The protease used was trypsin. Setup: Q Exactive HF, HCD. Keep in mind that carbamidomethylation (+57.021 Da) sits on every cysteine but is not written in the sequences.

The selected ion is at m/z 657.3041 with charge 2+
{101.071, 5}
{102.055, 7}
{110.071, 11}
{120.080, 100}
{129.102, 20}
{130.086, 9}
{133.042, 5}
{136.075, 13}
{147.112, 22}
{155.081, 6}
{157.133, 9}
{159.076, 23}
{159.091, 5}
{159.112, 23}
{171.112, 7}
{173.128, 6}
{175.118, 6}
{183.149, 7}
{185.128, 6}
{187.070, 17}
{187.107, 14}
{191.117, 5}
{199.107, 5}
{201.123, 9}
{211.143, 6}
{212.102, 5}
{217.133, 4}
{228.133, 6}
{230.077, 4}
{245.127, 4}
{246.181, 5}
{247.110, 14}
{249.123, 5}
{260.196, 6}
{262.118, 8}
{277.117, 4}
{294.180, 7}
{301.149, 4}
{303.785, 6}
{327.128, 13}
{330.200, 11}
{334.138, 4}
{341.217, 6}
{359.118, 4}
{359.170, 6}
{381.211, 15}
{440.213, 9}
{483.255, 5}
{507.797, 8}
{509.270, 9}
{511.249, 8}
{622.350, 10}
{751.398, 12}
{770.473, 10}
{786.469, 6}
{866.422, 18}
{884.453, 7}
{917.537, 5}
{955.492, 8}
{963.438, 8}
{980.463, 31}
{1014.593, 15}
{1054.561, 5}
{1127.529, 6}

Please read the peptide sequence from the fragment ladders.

Precursor record: m/z 657.3041 | charge 2+ | neutral mass 1312.594 Da.

y series | from C-terminus | start H2O + H+ (19.018):
y1 147.112: +128.094 = K
y2 294.180: +147.068 = F
y3 381.211: +87.031 = S
y4 509.270: +128.059 = Q
y5 622.350: +113.080 = L/I
y6 751.398: +129.048 = E
y7 866.422: +115.024 = D
y8 980.463: +114.041 = N
y9 1127.529: +147.066 = F
From the last y ion to the intact peptide (MH+): 186.07 = a gap that fits W, or A + D, or E + G (order open)

b ladder from the N-terminus, baseline proton = 1.007:
b? 187.070: +186.063 = a gap that fits W, or A + D, or E + G (order open)
b? 334.138: +147.068 = F

Together the steps give [186.063]FNDELQSFK, with each open stretch written as its mass. Read L as L or I.

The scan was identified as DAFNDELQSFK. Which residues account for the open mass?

The gap of 186.063 is DA, calculated 186.064.
Calculated mass 1312.594 Da; observed 1312.594 Da.

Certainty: almost certain
Peak labels:
* 101.07 = immonium Q
* 102.06 = immonium E
* 120.08 = immonium F
* 129.10 = y1-H2O
* 130.09 = y1-NH3
* 147.11 = y1
* 159.08 = a2
* 187.07 = b2
* 230.08 = int(ND)
* 262.12 = int(FN)
* 294.18 = y2
* 334.14 = b3
* 359.12 = int(NDE)
* 381.21 = y3
* 509.27 = y4
* 622.35 = y5
* 751.40 = y6
* 866.42 = y7
* 963.44 = y8-NH3
* 980.46 = y8
* 1127.53 = y9